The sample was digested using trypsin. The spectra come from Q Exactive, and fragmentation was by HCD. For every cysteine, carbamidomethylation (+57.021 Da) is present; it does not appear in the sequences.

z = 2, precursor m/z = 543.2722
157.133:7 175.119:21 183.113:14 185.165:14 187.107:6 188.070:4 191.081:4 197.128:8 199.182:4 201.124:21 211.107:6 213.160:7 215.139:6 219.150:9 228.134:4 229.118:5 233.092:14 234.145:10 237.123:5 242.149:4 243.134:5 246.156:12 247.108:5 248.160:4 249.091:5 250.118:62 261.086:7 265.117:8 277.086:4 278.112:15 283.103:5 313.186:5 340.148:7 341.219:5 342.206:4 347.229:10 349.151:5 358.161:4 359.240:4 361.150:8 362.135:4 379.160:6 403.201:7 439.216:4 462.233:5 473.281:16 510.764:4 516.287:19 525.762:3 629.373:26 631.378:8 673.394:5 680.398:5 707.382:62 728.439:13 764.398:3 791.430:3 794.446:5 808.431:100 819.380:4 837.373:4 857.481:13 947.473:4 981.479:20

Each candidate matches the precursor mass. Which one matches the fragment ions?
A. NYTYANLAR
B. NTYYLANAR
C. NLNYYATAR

The answer is A.

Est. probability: 99%
Peak annotations:
| m/z | ion |
|---|---|
| 808.431 | y7 |
| 707.382 | y6 |
| 250.118 | a2 |
| 175.119 | y1 |
| 473.281 | y4 |
| 278.112 | b2 |
| 246.156 | y2 |
| 361.150 | b3-H2O |
| 265.117 | internal YT |
| 261.086 | b2-NH3 |
| 379.160 | b3 |
| 462.233 | internal YANL |
| 237.123 | internal YT-CO |
| 247.108 | internal YT-H2O |
| 349.151 | internal YAN |
| 359.240 | y3 |
| 362.135 | b3-NH3 |
| 228.134 | internal NL |